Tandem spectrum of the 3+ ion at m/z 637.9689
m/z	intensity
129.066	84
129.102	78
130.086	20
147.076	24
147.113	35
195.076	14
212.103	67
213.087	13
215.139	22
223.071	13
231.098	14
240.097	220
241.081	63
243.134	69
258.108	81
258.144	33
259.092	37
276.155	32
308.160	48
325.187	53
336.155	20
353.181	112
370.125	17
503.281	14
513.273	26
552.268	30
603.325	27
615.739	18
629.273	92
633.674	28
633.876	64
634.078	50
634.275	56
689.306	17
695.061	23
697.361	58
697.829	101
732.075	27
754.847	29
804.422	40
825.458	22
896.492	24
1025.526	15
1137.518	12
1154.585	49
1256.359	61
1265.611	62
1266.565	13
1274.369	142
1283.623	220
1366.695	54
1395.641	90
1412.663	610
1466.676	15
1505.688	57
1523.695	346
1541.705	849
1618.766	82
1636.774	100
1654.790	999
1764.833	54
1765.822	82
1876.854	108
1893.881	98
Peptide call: EQLEEEEEAKH[Carbamidomethyl]NLEK (90%)
Mods: carbamidomethylation on H11; Molecular formula: C79H126N22O33; Theoretical neutral mass: 1910.8858 Da; Precursor mass error: -0.5 ppm; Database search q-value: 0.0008; Protein's organism: Homo sapiens; Residues whose order the peaks leave open: E1-Q2, N12-L13
Fragment ions: 129.102: y1-H2O; 130.086: y1-NH3; 147.113: y1; 215.139: LE-CO internal; 231.098: EE-CO internal; 240.097: b2-H2O; 241.081: b2-NH3; 243.134: LE internal; 258.108: b2; 258.144: y2-H2O; 259.092: EE internal; 276.155: y2; 353.181: b3-H2O; 503.281: y4; 513.273: y8++; 552.268: y13+++; 629.273: b5; 697.361: y5; 697.829: y11-H2O++; 825.458: y6; 896.492: y7; 1154.585: y9; 1265.611: y10-H2O; 1283.623: y10; 1395.641: y11-NH3; 1412.663: y11; 1523.695: y12-H2O; 1541.705: y12; 1654.790: y13; 1764.833: y14-H2O; 1765.822: y14-H2O isotope

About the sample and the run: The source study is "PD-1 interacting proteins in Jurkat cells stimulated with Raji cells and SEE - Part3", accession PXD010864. The sample comes from Homo sapiens. Conditions of this sample: strain: Jurkat T cells with Raji B cells; material: cell lysate; extract: Strep-Tactin affinity purification of PD-1 complexes. The proteins were cleaved with trypsin. Note that the instrument was Orbitrap Fusion Lumos. Charge deconvolution was applied to those fragments whose charge was readable.